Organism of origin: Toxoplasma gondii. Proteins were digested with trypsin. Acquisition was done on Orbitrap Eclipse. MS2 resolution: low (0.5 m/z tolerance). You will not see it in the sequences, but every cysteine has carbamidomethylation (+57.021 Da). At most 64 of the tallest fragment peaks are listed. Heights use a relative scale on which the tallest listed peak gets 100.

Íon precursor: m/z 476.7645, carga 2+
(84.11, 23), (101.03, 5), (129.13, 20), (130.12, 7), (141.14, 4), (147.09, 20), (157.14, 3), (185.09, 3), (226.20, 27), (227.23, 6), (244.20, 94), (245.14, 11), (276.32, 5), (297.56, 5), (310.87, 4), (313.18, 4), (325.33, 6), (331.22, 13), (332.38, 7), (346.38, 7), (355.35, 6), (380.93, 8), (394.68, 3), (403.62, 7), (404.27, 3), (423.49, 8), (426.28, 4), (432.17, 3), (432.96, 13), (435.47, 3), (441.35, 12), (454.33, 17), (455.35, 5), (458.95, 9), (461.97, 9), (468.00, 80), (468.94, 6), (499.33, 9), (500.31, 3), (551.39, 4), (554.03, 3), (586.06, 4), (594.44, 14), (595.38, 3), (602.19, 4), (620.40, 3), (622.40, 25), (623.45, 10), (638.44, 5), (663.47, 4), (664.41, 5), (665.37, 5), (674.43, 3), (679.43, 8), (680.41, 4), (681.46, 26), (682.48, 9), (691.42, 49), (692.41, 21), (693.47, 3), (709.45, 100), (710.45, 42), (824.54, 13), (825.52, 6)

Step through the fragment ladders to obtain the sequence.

Since the precursor at m/z 476.7645 has charge 2+, its neutral mass is 951.514 Da.

y series, C-terminal end first, starting from the mass of water plus a proton (19.018):
y1 147.09: +128.07 = K/Q
y2 244.20: +97.11 = P
y3 331.22: +87.02 = S
y5 499.33: +168.11 = tentatively A + P, order unknown
Delta mass, final y ion to intact peptide (MH+): 453.19 = a gap of unknown composition

In the b series, reading runs from the N-terminus and begins at a proton (1.007):
b? 325.33: +324.32 = a gap of unknown composition
b? 454.33: +129.00 = E
b? 551.39: +97.06 = P
b? 622.40: +71.01 = A
b? 709.45: +87.05 = S
Gap from the last b ion to MH+ - H2O: 225.06 = tentatively K/Q + P, order unknown

These singly charged ions give only part of the sequence: <324.32>EPASP(K/Q).

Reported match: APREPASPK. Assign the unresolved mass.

324.32: APR, 324.191 by calculation
Total: 951.514 Da calculated, 951.514 Da from the precursor.

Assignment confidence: very strong, 99%
Matched peaks: 129.13 y_1-H2O | 141.14 a_2 | 147.09 y_1 | 226.20 y_2-H2O | 244.20 y_2 | 313.18 y_3-H2O | 325.33 b_3 | 331.22 y_3 | 426.28 a_4 | 441.35 y_8²⁺ | 454.33 b_4 | 455.35 b_4 13C | 468.00 prec-H2O²⁺ | 499.33 y_5 | 500.31 y_5 13C | 551.39 b_5 | 622.40 b_6 | 623.45 b_6 13C | 691.42 b_7-H2O | 709.45 b_7 | 710.45 b_7 13C